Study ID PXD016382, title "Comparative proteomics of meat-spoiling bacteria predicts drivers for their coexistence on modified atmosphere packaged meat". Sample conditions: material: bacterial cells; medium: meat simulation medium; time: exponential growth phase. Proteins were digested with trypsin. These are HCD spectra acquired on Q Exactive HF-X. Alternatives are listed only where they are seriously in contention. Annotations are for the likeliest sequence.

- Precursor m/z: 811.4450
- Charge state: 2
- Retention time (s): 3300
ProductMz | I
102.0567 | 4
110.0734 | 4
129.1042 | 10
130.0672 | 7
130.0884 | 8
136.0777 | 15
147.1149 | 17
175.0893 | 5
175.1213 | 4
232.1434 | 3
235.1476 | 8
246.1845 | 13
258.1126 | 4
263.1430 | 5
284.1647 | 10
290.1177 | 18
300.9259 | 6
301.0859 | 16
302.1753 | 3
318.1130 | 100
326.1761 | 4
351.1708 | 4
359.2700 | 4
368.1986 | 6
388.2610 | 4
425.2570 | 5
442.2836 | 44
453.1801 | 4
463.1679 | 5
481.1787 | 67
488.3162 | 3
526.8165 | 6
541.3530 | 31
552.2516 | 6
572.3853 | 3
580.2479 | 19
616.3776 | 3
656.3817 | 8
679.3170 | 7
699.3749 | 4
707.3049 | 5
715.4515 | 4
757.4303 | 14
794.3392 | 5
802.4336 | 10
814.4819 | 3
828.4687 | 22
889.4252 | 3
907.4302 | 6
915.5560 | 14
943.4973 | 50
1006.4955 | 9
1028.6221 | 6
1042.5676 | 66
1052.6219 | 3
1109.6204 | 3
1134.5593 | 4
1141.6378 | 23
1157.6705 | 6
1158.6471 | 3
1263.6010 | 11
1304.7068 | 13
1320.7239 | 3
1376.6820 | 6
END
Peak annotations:
102.0567 imm(E)
110.0734 imm(H)
129.1042 y1-H2O
130.0884 y1-NH3
147.1149 y1
246.1845 y2
326.1761 b3
359.2700 y3
488.3162 y4
526.8165 y9 2+
616.3776 y5
679.3170 a6
699.3749 y12 2+
707.3049 b6
715.4515 y6
794.3392 b7
802.4336 prec-H2O 2+
889.4252 b8-H2O
907.4302 b8
915.5560 y8
1006.4955 b9
1052.6219 y9
1134.5593 b10
1263.6010 b11
1376.6820 b12
Possible peptides:
1. [Gln->pyro-Glu]-QITEDHSLVQELVK | 90%
Formula: C71H116N18O25
Precursor error: +24.4 ppm
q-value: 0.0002
Organism: Brochothrix thermosphacta